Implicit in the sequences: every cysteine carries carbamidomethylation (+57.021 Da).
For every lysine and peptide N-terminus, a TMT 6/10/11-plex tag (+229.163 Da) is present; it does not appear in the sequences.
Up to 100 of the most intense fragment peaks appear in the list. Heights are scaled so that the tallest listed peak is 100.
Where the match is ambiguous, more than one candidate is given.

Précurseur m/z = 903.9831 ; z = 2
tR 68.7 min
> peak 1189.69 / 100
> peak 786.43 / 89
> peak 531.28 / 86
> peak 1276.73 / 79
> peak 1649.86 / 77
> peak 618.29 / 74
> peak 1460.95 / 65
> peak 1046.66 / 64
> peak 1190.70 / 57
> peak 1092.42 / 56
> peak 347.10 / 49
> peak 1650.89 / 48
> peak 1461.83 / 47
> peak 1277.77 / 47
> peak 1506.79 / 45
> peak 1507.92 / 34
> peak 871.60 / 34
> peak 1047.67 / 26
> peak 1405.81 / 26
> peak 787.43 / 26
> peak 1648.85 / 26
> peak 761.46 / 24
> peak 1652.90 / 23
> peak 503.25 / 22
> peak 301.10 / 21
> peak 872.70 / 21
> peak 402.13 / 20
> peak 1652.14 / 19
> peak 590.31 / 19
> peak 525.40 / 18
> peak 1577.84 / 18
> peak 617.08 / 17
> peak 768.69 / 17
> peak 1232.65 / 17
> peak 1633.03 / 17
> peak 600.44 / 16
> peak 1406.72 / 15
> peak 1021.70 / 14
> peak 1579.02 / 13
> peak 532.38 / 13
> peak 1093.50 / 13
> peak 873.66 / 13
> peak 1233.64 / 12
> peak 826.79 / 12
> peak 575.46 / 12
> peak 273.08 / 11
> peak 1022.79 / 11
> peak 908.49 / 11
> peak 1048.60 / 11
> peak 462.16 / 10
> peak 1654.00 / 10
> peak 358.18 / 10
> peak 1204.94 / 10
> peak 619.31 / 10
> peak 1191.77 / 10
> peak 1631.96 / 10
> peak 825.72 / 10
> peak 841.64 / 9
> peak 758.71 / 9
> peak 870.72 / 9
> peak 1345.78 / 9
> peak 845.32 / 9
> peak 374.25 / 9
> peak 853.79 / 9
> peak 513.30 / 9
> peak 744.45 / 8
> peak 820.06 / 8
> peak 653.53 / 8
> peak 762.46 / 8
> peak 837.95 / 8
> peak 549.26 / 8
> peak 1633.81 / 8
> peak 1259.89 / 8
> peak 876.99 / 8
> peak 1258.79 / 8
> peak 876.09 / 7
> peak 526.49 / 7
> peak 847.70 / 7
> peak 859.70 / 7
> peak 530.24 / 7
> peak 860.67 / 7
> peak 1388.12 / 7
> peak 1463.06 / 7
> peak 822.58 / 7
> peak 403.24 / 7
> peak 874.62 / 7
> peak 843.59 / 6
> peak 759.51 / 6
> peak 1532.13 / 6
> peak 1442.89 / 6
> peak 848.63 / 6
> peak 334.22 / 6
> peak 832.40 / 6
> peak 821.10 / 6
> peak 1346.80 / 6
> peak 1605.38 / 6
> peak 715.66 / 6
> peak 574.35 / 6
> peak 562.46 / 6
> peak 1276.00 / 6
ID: ATESPAIFWLDATR [0.99]
Cleavages seen: 12 of 13; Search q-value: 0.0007; Neutral mass: 1805.952 Da
Explained peaks:
ion	m/z
a1	273.08
b1	301.10
y3	347.10
a2	374.25
b2	402.13
b2+i	403.24
y4	462.16
a3	503.25
b3-H2O	513.30
b3	531.28
b3+i	532.38
y5	575.46
a4	590.31
b4-H2O	600.44
b4	618.29
b4+i	619.31
b5	715.66
y6-NH3	744.45
y6	761.46
y6+i	762.46
b6	786.43
b6+i	787.43
y7	908.49
y8	1021.70
y8+i	1022.79
b8	1046.66
b8+i	1047.67
y9	1092.42
y9+i	1093.50
y10	1189.69
y10+i	1190.70
b9	1232.65
b9+i	1233.64
y11-H2O	1258.79
y11	1276.73
y11+i	1277.77
b10	1345.78
b10+i	1346.80
y12	1405.81
y12+i	1406.72
b11-H2O	1442.89
b11	1460.95
b11+i	1461.83
y13	1506.79
y13+i	1507.92
b13	1633.03

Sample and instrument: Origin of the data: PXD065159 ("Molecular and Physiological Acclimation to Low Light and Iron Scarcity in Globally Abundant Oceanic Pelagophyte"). Organism of origin: Pelagomonas calceolata. Experimental condition: strain: CCMP1756; material: cells; medium: Aquil synthetic seawater; mixed conditions: iron replete, deplete and resupply at high and low light, day and night, plus pooled reference; fraction: 3. The peptides come from proteins digested with trypsin. The mass spectrometer used was LTQ Orbitrap Velos, with CID as the fragmentation method. Fragment masses are of low resolution, good to about 0.5 m/z.